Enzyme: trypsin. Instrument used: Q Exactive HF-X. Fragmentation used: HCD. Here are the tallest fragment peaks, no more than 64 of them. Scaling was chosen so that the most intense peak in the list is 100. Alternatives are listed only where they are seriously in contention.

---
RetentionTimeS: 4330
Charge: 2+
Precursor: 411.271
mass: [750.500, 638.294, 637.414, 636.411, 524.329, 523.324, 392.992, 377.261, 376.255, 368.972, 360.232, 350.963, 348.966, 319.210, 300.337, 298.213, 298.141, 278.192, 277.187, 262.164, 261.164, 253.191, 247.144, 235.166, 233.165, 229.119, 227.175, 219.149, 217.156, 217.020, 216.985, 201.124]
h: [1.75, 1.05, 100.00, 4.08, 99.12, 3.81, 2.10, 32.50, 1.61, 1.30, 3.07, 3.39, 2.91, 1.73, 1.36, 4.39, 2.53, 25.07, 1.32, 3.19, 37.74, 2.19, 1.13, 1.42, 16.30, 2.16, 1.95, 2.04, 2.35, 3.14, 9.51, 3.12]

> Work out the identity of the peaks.
internal FV-CO (219.149); internal LL (227.175); internal FV (247.144); y2-NH3 (261.164); y2 (278.192); b3 (298.213); y5²⁺ (319.210); y3-NH3 (360.232); y3 (377.261); y4 (524.329); y5 (637.414); y6 (750.500)

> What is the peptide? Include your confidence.
ALLFVPR[+6.0201]
Posterior probability: 95%
Close rivals: n/a

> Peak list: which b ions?
b3.

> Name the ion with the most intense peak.
The peak at m/z 637.414 is assigned to y5, which represents the last 5 residues (LFVPR), charge 1+.